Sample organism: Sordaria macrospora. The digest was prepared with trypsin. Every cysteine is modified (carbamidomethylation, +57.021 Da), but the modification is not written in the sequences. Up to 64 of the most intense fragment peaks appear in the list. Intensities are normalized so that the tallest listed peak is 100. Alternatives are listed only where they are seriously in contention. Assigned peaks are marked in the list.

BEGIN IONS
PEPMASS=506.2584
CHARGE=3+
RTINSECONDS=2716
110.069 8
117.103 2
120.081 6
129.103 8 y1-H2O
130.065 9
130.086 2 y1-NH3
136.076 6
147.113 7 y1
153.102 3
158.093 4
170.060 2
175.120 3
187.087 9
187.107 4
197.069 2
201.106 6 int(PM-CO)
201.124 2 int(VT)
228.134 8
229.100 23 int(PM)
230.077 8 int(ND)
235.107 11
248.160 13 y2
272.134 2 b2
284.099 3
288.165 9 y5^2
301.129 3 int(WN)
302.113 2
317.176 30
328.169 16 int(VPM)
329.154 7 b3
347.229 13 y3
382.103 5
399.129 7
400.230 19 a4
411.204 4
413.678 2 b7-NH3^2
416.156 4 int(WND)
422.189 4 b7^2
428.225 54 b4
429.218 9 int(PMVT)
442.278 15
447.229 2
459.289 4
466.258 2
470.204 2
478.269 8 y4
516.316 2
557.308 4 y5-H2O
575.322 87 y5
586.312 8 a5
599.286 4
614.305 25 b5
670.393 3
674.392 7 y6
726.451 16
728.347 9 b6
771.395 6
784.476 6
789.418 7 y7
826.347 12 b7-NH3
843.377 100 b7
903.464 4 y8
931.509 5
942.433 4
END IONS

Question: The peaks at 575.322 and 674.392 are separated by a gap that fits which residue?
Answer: It works out to 99.070, which fits valine (V) (residue mass 99.068).

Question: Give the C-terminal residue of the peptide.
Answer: Lysine, written K.

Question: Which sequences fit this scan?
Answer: RDGVWNDVPMVTK (99%)

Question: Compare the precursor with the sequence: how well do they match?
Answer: Error in ppm: +2.0 (calculated m/z 506.2574).

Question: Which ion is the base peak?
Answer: m/z 843.377 is b7: the first 7 residues (RDGVWND), charge 1+.